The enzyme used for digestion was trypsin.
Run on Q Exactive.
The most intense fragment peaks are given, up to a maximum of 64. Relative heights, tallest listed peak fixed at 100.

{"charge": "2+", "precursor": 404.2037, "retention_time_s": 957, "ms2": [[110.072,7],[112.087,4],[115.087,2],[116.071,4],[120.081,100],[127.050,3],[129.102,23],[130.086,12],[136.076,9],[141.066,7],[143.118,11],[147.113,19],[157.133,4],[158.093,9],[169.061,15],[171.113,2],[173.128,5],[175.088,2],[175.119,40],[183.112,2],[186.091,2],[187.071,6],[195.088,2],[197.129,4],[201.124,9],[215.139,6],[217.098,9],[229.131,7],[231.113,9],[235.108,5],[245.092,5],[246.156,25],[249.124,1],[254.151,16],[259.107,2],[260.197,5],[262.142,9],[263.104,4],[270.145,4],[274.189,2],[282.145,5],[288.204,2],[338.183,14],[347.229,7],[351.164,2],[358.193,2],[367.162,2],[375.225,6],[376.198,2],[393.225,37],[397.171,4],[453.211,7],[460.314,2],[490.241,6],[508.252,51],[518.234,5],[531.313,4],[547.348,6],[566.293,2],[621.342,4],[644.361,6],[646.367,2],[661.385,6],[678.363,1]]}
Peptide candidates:
1. EGIDFAR (confident, 99%)
Modified residues: none
Calculated mass: 806.3923 Da
Bonds covered: 6 of 6
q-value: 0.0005
Precursor neutral mass: 806.393 Da
Order not shown by the fragments: none
Interpreted peaks: immonium R-NH3 (112.087), immonium F (120.081), internal GI-CO (143.118), y1-NH3 (158.093), b2-H2O (169.061), internal GI (171.113), y1 (175.119), b2 (187.071), y2-NH3 (229.131), internal DF-CO (235.108), y2 (246.156), internal DF (263.104), b3-H2O (282.145), y3-NH3 (376.198), y3 (393.225), b4-H2O (397.171), y4-H2O (490.241), y4 (508.252), y5 (621.342), y6 (678.363)